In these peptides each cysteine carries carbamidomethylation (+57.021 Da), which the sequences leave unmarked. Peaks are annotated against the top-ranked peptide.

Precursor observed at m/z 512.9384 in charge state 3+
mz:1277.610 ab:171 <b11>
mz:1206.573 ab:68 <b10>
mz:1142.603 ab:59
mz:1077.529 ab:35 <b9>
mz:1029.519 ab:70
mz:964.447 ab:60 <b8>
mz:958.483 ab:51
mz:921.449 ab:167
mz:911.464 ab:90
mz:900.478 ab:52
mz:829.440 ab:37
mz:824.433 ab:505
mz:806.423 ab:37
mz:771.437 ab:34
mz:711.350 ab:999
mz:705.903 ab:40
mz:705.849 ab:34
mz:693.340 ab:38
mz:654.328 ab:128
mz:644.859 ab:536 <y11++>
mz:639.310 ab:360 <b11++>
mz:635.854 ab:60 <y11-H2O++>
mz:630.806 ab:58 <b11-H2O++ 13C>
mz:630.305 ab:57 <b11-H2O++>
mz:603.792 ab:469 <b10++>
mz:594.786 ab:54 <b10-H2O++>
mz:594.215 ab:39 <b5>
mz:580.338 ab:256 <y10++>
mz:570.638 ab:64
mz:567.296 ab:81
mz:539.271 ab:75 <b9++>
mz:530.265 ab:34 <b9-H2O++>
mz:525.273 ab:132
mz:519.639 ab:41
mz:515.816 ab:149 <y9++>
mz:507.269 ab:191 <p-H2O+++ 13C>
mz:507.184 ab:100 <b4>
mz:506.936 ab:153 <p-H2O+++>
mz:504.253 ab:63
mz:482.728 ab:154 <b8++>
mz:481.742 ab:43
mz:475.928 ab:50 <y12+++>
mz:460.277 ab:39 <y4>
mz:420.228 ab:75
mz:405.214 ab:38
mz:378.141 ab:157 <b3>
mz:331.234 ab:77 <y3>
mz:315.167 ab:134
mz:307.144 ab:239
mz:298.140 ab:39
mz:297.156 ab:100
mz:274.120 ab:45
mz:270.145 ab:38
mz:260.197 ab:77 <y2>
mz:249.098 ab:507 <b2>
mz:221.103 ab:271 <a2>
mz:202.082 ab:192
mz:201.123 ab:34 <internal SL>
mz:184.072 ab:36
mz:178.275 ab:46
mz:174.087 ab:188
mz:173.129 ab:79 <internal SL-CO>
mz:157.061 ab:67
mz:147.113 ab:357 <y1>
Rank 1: [Gln->pyro-Glu]-QHEESLRTIEALK
ID confidence: confident
Mods: cyclisation to pyroglutamate on the N-terminus | Calculated mass: 1535.7944 Da | Backbone bonds with an ion: 10 of 12 | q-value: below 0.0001 | Precursor neutral mass: 1535.793 Da | Stretches of unproven order: L6-T8
Probable second peptide in the scan: NSLGSFICK (2+, m/z 513.26): b2 202.08, y2 307.14, b3 315.17, y3 420.23, y4 567.30, y5 654.33, y6 711.35, y7 824.43, y8 911.46

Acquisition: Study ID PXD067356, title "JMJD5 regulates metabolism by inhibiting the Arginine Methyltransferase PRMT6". Species in the dataset: Homo sapiens and Mus musculus. Protease for the digest: trypsin. Acquired on Orbitrap Fusion Lumos with HCD.